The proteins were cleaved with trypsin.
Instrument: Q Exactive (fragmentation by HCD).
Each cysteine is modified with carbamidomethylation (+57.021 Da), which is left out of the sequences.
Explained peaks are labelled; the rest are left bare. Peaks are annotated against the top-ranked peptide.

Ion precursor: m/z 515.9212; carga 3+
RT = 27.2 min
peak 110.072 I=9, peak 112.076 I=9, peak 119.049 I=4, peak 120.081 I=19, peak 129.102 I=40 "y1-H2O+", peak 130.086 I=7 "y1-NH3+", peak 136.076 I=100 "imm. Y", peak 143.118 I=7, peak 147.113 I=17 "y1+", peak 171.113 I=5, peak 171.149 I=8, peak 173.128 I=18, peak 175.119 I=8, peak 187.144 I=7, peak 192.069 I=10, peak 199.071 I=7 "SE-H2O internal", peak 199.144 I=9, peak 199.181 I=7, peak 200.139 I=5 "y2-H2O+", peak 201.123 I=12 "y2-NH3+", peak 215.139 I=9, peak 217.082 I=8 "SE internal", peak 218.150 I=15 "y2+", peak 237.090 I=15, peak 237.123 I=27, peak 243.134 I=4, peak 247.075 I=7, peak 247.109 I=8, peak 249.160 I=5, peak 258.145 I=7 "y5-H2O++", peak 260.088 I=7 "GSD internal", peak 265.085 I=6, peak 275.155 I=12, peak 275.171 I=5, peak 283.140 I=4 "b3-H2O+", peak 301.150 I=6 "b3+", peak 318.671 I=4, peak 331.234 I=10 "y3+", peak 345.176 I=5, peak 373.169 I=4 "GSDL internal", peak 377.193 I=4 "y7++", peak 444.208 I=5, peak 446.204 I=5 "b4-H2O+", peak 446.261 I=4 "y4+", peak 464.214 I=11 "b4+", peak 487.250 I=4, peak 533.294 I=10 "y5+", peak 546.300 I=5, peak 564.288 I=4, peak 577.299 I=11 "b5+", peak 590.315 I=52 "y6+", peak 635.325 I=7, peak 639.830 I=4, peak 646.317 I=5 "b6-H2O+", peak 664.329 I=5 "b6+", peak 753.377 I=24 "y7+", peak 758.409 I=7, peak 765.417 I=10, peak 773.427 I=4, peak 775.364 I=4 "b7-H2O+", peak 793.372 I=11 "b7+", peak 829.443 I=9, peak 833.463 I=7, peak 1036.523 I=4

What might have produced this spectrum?
1. N[Deamidated]GKYISEYGSDLAK (prob. 0.98)

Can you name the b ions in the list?
b3, b4, b5, b6 and b7.

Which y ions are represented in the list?
y1, y2, y3, y4, y5, y6 and y7.

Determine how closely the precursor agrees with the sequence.
The theoretical m/z is 515.9192, which gives an error of +3.8 ppm.